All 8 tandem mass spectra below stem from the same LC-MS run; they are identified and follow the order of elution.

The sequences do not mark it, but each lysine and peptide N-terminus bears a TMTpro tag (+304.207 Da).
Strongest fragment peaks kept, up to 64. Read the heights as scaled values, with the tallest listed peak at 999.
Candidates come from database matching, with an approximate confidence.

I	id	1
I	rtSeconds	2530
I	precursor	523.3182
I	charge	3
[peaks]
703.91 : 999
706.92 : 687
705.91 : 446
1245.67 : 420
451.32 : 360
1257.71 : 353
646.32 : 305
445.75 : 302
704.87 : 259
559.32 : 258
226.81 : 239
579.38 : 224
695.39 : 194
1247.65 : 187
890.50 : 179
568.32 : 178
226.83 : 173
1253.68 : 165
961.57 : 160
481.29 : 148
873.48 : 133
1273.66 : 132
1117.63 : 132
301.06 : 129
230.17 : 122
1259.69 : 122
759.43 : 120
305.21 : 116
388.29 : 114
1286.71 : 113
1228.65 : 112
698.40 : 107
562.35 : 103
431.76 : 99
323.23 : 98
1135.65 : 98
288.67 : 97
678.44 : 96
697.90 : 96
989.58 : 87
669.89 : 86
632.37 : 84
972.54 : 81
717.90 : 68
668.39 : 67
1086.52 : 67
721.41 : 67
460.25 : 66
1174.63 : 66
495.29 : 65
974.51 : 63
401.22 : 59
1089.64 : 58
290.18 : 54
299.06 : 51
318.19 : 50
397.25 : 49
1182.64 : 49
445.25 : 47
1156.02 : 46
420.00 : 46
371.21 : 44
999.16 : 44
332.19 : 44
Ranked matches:
1. RDSINVQK (0.95)
Formula: C55[13C]14H120N16[15N]4O20
Marked peaks:
288.67,b2^2
305.21,whole tag
332.19,b3^2
445.75,b5^2
451.32,y1
495.29,b6^2
559.32,b7^2
562.35,y2-17
579.38,y2
678.44,y3
759.43,b4-17
873.48,b5-17
890.50,b5
961.57,a6
972.54,b6-17
989.58,b6
1117.63,b7

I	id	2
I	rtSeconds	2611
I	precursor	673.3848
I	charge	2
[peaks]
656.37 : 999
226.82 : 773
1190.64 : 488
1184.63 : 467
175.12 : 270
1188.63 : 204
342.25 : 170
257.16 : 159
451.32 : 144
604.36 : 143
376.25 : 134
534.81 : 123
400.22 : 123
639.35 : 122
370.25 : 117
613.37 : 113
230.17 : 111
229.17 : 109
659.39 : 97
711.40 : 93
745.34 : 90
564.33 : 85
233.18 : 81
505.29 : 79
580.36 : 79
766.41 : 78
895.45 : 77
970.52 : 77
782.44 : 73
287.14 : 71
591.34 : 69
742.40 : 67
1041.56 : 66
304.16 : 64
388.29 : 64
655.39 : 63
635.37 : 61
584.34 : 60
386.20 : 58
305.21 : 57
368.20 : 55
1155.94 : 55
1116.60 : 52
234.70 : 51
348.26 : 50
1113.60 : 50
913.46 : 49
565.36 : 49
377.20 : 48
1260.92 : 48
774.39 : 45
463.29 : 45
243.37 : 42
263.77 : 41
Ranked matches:
1. ASTAMEK (0.90)
Formula: C45[13C]14H102N10[15N]4O18S
Marked peaks:
305.21,whole tag
348.26,a1
376.25,b1
451.32,y1
463.29,b2
564.33,b3
580.36,y2
635.37,b4
711.40,y3
766.41,b5
782.44,y4
895.45,b6
970.52,y6

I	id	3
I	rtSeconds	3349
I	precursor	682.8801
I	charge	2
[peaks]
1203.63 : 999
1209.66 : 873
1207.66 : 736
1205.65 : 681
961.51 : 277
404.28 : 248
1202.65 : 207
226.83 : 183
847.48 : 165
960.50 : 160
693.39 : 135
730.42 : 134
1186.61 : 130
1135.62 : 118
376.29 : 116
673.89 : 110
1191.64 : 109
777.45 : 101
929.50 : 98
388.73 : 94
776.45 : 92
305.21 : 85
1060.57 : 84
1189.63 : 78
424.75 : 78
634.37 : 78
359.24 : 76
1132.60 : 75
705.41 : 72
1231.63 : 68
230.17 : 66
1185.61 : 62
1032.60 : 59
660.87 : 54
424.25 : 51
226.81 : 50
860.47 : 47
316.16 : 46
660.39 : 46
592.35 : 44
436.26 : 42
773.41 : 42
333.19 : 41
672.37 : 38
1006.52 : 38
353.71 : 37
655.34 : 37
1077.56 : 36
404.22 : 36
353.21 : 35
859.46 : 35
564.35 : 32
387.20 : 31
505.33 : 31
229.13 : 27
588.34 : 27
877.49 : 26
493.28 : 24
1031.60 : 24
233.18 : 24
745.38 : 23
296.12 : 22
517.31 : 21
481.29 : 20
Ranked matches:
1. MGVTPSEALR (0.90)
Formula: C52[13C]7H102N14[15N]2O18S
Marked peaks:
305.21,whole tag
359.24,y3
436.26,b1
493.28,b2
564.35,a3
592.35,b3
655.34,y6-17
672.37,y6
693.39,b4
773.41,y7
859.46,b6-18
877.49,b6
929.50,y9
1006.52,b7
1077.56,b8
Apparently also in the isolation window: VTEAAALASAR [z=2] - y3 333.19, y4 404.22, b2 505.33, y5 517.31, y6 588.34, b3 634.37, b4 705.41, y8 730.42, b5 776.45, b6 847.48, b8 1031.60

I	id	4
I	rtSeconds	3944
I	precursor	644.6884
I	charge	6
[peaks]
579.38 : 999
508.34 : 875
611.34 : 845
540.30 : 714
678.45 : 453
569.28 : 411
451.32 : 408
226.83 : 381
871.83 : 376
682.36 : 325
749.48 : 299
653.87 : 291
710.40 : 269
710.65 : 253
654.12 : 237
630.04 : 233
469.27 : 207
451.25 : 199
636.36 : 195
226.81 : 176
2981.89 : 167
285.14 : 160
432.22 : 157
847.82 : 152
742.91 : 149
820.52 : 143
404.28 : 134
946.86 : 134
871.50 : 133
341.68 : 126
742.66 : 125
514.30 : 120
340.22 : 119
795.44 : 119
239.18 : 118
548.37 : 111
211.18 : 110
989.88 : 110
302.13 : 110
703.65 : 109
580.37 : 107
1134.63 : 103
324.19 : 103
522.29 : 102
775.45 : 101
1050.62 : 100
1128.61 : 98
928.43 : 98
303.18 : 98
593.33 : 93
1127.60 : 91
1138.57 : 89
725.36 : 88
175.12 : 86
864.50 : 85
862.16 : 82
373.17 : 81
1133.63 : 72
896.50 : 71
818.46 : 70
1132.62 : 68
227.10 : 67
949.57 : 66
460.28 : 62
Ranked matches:
1. RADEGKLPLALDSRPPSEAPEETLLHEQR (0.90)
Formula: C155[13C]14H278N44[15N]4O54
Marked peaks:
175.12,y1
285.14,y4^2
303.18,y2
324.19,b3^2
341.68,y5^2
432.22,y3
460.28,b7^3
569.28,y4
630.04,b12^3
682.36,y5
795.44,y6
847.82,b18^3
871.50,b19^3
871.83,b19^3 13C
896.50,y7
946.86,b21^3
989.88,b22^3

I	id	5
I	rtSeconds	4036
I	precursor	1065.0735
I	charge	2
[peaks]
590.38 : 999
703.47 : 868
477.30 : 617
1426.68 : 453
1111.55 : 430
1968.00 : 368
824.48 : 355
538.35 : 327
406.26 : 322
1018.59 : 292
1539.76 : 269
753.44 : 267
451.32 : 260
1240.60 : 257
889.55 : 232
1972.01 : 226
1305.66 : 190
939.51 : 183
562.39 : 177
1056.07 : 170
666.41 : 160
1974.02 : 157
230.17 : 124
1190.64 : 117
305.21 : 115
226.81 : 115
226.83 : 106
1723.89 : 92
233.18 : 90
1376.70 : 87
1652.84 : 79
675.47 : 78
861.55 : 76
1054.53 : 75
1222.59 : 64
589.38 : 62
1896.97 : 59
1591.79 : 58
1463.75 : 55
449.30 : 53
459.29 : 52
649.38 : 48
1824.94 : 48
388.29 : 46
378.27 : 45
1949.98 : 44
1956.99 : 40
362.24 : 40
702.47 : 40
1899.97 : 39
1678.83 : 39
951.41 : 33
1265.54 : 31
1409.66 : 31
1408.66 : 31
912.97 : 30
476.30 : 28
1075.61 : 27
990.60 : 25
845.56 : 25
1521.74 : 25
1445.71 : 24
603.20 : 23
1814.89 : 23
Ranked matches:
1. TAIIWEGDDASQSK (0.99)
Formula: C81[13C]14H151N19[15N]4O31
Marked peaks:
305.21,whole tag
378.27,a1
406.26,b1
449.30,a2
451.32,y1
459.29,b2-18
477.30,b2
538.35,y2
562.39,a3
590.38,b3
649.38,y3-17
666.41,y3
675.47,a4
703.47,b4
753.44,y4
824.48,y5
861.55,a5
889.55,b5
939.51,y6
990.60,a6
1018.59,b6
1054.53,y7
1056.07,parent-18^2
1075.61,b7
1111.55,y8
1190.64,b8
1222.59,y9-18
1240.60,y9
1305.66,b9
1376.70,b10
1408.66,y10-18
1409.66,y10-17
1426.68,y10
1445.71,b11-18
1463.75,b11
1521.74,y11-18
1539.76,y11
1591.79,b12
1652.84,y12
1678.83,b13
1723.89,y13

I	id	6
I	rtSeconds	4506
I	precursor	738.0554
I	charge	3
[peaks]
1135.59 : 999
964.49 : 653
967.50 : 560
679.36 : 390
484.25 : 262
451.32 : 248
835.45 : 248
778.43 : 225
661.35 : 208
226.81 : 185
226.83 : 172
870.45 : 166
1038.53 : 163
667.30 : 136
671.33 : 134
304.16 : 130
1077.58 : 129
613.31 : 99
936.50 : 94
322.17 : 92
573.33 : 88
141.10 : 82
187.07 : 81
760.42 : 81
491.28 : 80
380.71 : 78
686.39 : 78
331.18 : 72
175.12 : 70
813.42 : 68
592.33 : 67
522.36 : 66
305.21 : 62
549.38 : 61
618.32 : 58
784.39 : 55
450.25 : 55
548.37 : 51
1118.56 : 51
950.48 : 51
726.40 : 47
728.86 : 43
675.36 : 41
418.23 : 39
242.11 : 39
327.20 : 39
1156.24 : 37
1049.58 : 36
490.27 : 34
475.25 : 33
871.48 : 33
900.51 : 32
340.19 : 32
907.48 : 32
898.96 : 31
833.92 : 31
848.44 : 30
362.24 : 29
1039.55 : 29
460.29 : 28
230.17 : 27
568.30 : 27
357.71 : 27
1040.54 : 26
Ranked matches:
1. GETSVGELPAPGSLYFQR (0.99)
Formula: C93[13C]7H155N23[15N]2O31
Marked peaks:
175.12,y1
187.07,int. GE
242.11,int. PGS
305.21,whole tag
340.19,int. ELP
362.24,b1
450.25,y3
475.25,y8-18^2
484.25,y8^2
491.28,b2
568.30,y10^2
592.33,b3
613.31,y4
661.35,b4-18
679.36,b4
726.40,y5
760.42,b5-18
778.43,b5
813.42,y6
835.45,b6
870.45,y7
936.50,a7
950.48,y8-17
964.49,b7
967.50,y8
1038.53,y9
1049.58,a8
1077.58,b8
1118.56,y10-17
1135.59,y10

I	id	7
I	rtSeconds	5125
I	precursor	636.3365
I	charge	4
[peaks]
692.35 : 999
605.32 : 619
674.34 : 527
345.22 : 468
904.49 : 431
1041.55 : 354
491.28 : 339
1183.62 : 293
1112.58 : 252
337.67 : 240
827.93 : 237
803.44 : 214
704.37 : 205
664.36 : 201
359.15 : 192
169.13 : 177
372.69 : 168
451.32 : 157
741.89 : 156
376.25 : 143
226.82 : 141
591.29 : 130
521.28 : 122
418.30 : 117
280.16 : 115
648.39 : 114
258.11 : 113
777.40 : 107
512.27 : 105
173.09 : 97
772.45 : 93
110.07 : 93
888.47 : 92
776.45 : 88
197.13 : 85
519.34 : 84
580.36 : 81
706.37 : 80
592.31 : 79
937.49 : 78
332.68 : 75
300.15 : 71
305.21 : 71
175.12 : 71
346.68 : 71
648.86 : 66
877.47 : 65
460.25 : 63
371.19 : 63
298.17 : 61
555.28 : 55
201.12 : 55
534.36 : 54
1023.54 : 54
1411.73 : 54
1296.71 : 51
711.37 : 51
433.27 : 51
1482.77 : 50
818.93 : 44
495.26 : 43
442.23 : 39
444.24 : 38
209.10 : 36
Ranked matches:
1. ADNSPVTAADIAAHTVIMDGLR (0.99)
Formula: C102[13C]7H181N29[15N]2O36S
Marked peaks:
110.07,imm. H
169.13,int. PV-28
173.09,int. TA
175.12,y1
197.13,int. PV
201.12,int. VT
209.10,int. AH
258.11,int. AAD
280.16,int. PVT-18
298.17,int. PVT
300.15,int. ADI
305.21,whole tag
345.22,y3
359.15,int. TAAD
371.19,int. AADI
376.25,b1
460.25,y4
491.28,b2
512.27,y9-18^2
521.28,y9^2
555.28,int. PVTAAD
591.29,y5
592.31,y11^2
605.32,b3
648.86,y12^2
664.36,a4
674.34,b4-18
692.35,b4
704.37,y6
706.37,y13^2
741.89,y14^2
777.40,y15^2
803.44,y7
818.93,y16-18^2
827.93,y16^2
877.47,y17^2
888.47,b6
904.49,y8
1023.54,y9-18
1041.55,y9
1112.58,y10
1183.62,y11
1296.71,y12
1411.73,y13
1482.77,y14

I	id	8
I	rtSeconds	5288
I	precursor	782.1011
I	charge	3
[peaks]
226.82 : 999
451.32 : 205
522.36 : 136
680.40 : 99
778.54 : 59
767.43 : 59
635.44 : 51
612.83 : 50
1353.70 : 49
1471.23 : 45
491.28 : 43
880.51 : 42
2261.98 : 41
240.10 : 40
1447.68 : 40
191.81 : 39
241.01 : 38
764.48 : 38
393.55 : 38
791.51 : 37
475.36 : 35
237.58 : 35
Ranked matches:
1. DIFSLTNEEVQELAK (0.99)
Formula: C92[13C]14H172N20[15N]4O34
Marked peaks:
451.32,y1
522.36,y2
635.44,y3
680.40,b3
764.48,y4
767.43,b4
880.51,b5
1353.70,b9

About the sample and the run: enzyme=trypsin. Instrument: Orbitrap Fusion Lumos.